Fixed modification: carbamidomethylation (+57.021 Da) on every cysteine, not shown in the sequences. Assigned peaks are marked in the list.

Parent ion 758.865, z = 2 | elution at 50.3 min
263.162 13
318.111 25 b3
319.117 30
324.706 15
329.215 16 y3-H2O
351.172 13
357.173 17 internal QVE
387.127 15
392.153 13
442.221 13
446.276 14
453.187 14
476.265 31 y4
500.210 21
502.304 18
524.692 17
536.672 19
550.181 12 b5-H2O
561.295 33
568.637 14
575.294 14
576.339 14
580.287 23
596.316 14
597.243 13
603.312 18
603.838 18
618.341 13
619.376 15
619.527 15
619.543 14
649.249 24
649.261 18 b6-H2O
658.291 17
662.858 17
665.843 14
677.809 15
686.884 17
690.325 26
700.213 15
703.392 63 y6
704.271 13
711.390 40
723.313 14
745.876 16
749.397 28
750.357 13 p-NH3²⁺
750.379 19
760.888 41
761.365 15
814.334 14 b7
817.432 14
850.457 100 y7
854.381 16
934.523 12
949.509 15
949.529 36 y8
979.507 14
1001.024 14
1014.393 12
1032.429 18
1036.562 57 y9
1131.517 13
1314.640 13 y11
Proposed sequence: MADYSVFQVEISK (0.99)
Explained intensity: 32%
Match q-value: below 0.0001
Precursor neutral mass: 1515.715 Da
Order not shown by the fragments: M1-A2, Q8-V9, E10-K13

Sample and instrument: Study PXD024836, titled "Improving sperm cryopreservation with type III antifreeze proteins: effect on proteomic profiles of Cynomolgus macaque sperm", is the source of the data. Peptides were produced with trypsin as the protease. Tandem mass spectra were obtained on timsTOF Pro.